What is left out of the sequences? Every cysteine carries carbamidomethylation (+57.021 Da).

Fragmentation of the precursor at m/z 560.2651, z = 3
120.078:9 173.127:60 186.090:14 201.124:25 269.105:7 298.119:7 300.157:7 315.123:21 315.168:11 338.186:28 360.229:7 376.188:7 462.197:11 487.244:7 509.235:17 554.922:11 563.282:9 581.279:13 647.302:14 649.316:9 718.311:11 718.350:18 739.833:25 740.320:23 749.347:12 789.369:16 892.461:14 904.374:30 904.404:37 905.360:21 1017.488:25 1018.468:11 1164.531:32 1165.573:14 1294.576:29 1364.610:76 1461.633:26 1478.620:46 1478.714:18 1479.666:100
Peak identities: 338.186 [y2+ +YR]; 581.279 [y4+ +NE]; 789.369 [y6+ +AH]; 904.404 [y7+ +D]; 1017.488 [y8+ +I]; 509.235 [y8++]; 1164.531 [y9+ +F]; 647.302 [y10++ +E]; 1364.610 [y11+ +A]; 739.833 [y12++ +N]; 201.124 [b2+ +SL]; 315.168 [b3+ +N]; 1461.633 [y12-NH3+]; 173.127 [a2+]; 186.090 [int. NA]; 300.157 [int. IDA]; 376.188 [int. FID]; 120.078 [immonium F]
Peptide matches:
* SLNAEFIDAHNEYR (0.99)
Mods: none; Precursor error: -0.7 ppm; Matched intensity: 50%; Bonds covered: 9 of 13; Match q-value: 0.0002; Precursor neutral mass: 1677.773 Da

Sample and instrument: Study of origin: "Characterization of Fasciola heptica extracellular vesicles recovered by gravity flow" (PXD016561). Taxon: Fasciola hepatica. Conditions of this sample: material: extracellular vesicles from excretory-secretory products; time: adult stage, 5 h culture; extract: gravity flow dialysis isolation. Digestion enzyme: trypsin.